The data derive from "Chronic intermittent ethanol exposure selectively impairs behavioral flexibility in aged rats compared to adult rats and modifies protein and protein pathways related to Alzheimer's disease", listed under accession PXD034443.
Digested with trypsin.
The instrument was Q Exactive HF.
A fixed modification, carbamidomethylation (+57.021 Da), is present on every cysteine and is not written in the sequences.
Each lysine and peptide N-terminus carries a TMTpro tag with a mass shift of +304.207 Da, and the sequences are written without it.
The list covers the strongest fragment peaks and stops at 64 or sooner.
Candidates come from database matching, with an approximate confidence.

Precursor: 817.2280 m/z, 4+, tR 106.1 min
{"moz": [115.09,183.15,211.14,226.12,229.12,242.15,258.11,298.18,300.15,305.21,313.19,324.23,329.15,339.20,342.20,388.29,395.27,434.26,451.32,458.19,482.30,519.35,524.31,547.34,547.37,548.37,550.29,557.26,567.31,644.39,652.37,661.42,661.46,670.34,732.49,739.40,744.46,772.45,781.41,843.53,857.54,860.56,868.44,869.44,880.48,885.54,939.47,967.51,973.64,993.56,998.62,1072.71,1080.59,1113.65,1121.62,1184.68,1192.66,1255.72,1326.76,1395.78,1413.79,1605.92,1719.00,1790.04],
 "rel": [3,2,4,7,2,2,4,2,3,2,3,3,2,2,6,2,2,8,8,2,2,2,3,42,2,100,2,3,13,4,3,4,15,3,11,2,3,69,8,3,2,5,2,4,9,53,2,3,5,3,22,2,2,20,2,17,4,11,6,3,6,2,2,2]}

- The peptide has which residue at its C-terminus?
  Lysine, i.e. K.

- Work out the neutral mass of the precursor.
  The value is 3264.883 Da, the product of (m/z − 1.00728) and 4.

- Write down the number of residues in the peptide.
  The peptide has 25 residues.

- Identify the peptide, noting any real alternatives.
  EIPQLLDAAASPLIAEQEVLQALPK
Match confidence: firm, 99%

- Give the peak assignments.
  183.15 (IP-CO internal); 211.14 (IP internal); 226.12 (PQ internal); 229.12 (LD internal); 242.15 (QL internal); 258.11 (EQ internal); 298.18 (SPL internal); 300.15 (LDA internal); 305.21 (whole tag); 313.19 (LQA internal); 324.23 (PLI internal); 329.15 (AEQ internal); 339.20 (IPQ internal); 342.20 (LLD internal); 395.27 (PLIA internal); 434.26 (b1+); 451.32 (y1+); 458.19 (AEQE internal); 519.35 (a2+); 524.31 (PLIAE internal); 547.34 (b2+); 548.37 (y2+); 567.31 (PQLLD internal); 644.39 (b3+); 652.37 (PLIAEQ internal); 661.46 (y3+); 732.49 (y4+); 744.46 (a4+); 772.45 (b4+); 843.53 (y5-NH3+); 857.54 (a5+); 860.56 (y5+); 885.54 (b5+); 973.64 (y6+); 998.62 (b6+); 1072.71 (y7+); 1113.65 (b7+); 1184.68 (b8+); 1255.72 (b9+); 1326.76 (b10+); 1395.78 (b11-H2O+); 1413.79 (b11+); 1605.92 (b13-H2O+); 1719.00 (b14-H2O+); 1790.04 (b15-H2O+)

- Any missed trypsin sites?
  It has none.

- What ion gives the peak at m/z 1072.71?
  The ion observed at m/z 1072.71 is y7+. It represents the last 7 residues (VLQALPK), charge 1+.

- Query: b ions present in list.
  b1, b2, b3, b4, b5, b6, b7, b8, b9, b10 and b11.